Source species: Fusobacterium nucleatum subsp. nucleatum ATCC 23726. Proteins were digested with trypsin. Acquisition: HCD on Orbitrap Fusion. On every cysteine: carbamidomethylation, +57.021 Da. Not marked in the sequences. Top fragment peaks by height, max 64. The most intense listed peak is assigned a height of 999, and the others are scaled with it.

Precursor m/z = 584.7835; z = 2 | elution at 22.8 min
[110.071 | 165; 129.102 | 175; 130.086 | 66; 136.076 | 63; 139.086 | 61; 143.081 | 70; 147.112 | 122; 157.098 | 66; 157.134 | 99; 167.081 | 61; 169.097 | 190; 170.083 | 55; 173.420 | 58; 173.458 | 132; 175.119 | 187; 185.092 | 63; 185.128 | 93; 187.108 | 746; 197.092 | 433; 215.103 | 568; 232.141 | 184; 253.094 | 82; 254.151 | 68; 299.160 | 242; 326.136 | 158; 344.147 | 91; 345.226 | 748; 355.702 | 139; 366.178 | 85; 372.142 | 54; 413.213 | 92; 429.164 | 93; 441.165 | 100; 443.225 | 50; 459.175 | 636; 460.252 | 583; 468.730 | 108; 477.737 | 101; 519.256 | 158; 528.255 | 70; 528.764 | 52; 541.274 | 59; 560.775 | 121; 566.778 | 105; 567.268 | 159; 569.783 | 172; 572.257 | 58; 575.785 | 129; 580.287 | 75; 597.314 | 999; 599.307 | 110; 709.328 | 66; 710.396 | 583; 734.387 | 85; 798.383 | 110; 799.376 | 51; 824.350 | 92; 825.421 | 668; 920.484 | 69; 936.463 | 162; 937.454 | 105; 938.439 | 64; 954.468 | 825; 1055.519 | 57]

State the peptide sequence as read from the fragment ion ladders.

A precursor at m/z 584.7835 with charge 2+ means a neutral mass of 1167.552 Da.

y series, read from the C-terminus, beginning at water plus a proton (19.018):
y1 175.119: +156.101 = R
y2 232.141: +57.022 = G
y3 345.226: +113.085 = L/I
y4 460.252: +115.026 = D
y5 597.314: +137.062 = H
y6 710.396: +113.082 = L/I
y7 825.421: +115.025 = D
y8 954.468: +129.047 = E
y9 1055.519: +101.051 = T
Gap between the last y ion and the whole peptide (MH+): 113.04 = S with the terminal +26.02

b ladder, read from the N-terminal end, beginning with a proton (1.007):
b2 215.103: +214.096 = possibly D + V
b3 344.147: +129.044 = E
b4 459.175: +115.028 = D
b5 572.257: +113.082 = L/I
b6 709.328: +137.071 = H
b7 824.350: +115.022 = D
Remaining mass between the last b ion and MH+ - H2O: 326.20 = residues not identified by this step

The match is the peptide [Delta:H(2)C(2)]-STEDLHDLGR. Its calculated mass is 1167.552 Da. Caveat: nothing in these steps tells L from I.

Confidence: strong
Explained peaks: y1 at 175.119 | y2 at 232.141 | y3 at 345.226 | y4 at 460.252 | y5 at 597.314 | y5 2+ at 299.160 | y6 at 710.396 | y6 2+ at 355.702 | y7 at 825.421 | y7 2+ at 413.213 | y8 at 954.468 | y8 2+ at 477.737 | y9 at 1055.519 | y9 2+ at 528.255 | b2 at 215.103 | b3 at 344.147 | b4 at 459.175 | b5 at 572.257 | b6 at 709.328 | b7 at 824.350 | y4-NH3 at 443.225 | y5-NH3 at 580.287 | y8-H2O at 936.463 | y8-NH3 at 937.454 | y8-H2O 2+ at 468.730 | y9-H2O 2+ at 519.256 | b2-H2O at 197.092 | b3-H2O at 326.136 | b4-H2O at 441.165 | a2 at 187.108 | precursor-H2O 2+ at 575.785 | internal HD at 253.094 | internal DLH at 366.178 | immonium H at 110.071